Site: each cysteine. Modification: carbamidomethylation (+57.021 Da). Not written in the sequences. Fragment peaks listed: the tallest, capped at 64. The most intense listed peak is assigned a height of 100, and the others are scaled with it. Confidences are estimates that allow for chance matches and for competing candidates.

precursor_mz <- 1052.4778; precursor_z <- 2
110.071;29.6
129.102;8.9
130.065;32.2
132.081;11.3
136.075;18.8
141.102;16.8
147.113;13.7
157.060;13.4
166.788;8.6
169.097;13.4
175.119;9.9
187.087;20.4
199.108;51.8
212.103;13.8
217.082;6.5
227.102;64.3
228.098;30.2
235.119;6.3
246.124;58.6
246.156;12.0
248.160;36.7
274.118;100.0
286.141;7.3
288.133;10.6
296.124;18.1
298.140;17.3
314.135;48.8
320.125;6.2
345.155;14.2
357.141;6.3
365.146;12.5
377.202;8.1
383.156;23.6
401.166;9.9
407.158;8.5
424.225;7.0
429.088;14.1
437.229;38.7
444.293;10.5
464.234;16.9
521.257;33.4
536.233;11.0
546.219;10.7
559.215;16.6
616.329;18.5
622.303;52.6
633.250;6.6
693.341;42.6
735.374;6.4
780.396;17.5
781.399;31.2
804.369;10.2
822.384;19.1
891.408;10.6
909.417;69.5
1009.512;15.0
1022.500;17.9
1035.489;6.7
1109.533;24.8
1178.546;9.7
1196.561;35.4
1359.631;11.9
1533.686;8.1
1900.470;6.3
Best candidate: SWAPESSYSSISEATGSETK - 99%
Modifications: none | Formula: C89H134N22O37 | Theoretical neutral mass: 2102.9280 Da | Mass error: +6.2 ppm | Share of listed intensity explained: 64% | Backbone bonds with an ion: 16 of 19 | Protein match: Platelet-activating factor acetylhydrolase IB subunit beta (PAFAH1B1, P43034) | Position in protein: 283-302 | Protein's organism: Homo sapiens | Measured neutral mass: 2102.941 Da | Order not fixed by the main ion series: S1-W2, P4-E5
Peak annotations: 274.118 = b2 | 909.417 = y9 | 227.102 = int. PE | 246.124 = a2 | 622.303 = y6 | 199.108 = int. PE-CO | 314.135 = int. PES | 693.341 = y7 | 248.160 = y2 | 1196.561 = y12 | 521.257 = y5 | 1109.533 = y11 | 822.384 = y8 | 136.075 = immonium Y | 296.124 = int. PES-H2O | 1022.500 = y10 | 298.140 = int. APE | 464.234 = y4 | 141.102 = int. AP-CO | 345.155 = b3 | 147.113 = y1 | 169.097 = int. AP | 1359.631 = y13 | 891.408 = y9-H2O | 804.369 = y8-H2O | 401.166 = int. PESS | 1178.546 = y12-H2O | 129.102 = y1-H2O | 377.202 = y3 | 1533.686 = y15 | 217.082 = int. ES

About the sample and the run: The sample originates from Homo sapiens. Experimental condition: clinical group: histologically normal; time: adult; material: CD4+ T cells; extract: basic reversed-phase peptide fractionation; method: basic reversed-phase fractionation, LTQ Orbitrap Velos; fraction: 15. The technique used to fragment the peptides was HCD.